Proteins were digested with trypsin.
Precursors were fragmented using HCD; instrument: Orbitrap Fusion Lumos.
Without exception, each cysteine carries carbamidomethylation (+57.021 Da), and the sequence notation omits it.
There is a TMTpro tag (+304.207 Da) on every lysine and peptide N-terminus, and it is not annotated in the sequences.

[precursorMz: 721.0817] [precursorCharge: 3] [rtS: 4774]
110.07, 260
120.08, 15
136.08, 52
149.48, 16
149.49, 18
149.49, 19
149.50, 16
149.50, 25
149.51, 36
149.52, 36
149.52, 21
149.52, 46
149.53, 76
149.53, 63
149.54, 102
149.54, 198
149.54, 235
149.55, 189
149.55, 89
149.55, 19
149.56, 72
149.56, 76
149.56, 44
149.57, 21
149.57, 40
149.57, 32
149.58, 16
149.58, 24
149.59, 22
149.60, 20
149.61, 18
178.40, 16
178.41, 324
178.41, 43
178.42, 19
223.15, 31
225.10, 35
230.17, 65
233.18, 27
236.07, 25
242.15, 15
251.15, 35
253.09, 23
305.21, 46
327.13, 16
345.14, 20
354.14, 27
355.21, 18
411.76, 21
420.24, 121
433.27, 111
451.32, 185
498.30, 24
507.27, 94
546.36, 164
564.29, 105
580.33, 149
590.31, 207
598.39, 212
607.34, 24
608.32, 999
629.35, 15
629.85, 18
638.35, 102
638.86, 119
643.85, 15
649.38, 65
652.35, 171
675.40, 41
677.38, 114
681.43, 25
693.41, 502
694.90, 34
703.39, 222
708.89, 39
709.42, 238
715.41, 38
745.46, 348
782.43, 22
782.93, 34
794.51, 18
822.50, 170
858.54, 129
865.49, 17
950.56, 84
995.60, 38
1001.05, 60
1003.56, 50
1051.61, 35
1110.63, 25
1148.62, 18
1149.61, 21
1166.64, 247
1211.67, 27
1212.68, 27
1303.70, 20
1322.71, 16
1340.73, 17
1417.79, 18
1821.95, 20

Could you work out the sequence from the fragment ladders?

The precursor, m/z 721.0817 with charge state 3+, has neutral mass 2160.223 Da.

From the C-terminus, the y series, with water plus one proton (19.018) as its origin:
y1 451.32: +432.30 = K(+304.21)
y2 598.39: +147.07 = F
y3 745.46: +147.07 = F
y4 858.54: +113.08 = L/I
y5 995.60: +137.06 = H
y6 1110.63: +115.03 = D
y7 1211.67: +101.04 = T
Remaining mass between the last y ion and MH+: 949.56 = an unread stretch

b ladder as read from the N-terminus, with a proton (1.007) as the base:
b1 433.27: +432.26 = Q with the terminal +304.21
b2 546.36: +113.09 = L/I
b3 709.42: +163.06 = Y
b4 822.50: +113.08 = L/I
b5 950.56: +128.06 = Q
b6 1051.61: +101.05 = T
b7 1166.64: +115.03 = D
b8 1303.70: +137.06 = H

With a calculated mass of 2160.223 Da, QLYIQTDHLFFK is the matched peptide. Caveat: nothing in these steps tells L from I.

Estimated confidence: very high
Fragment ions: [(110.07, "imm. H"), (120.08, "imm. F"), (136.08, "imm. Y"), (305.21, "whole tag"), (327.13, "int. QTD-H2O"), (345.14, "int. QTD"), (354.14, "int. TDH"), (433.27, "b1"), (451.32, "y1"), (498.30, "y5++"), (546.36, "b2"), (598.39, "y2"), (652.35, "b8++"), (681.43, "a3"), (708.89, "b9++"), (709.42, "b3"), (715.41, "precursor-NH3+++"), (745.46, "y3"), (782.43, "b10++"), (782.93, "b10++ iso1"), (794.51, "a4"), (822.50, "b4"), (858.54, "y4"), (950.56, "b5"), (995.60, "y5"), (1051.61, "b6"), (1110.63, "y6"), (1148.62, "b7-H2O"), (1149.61, "b7-NH3"), (1166.64, "b7"), (1211.67, "y7"), (1212.68, "y7 iso1"), (1303.70, "b8"), (1322.71, "y8-NH3")]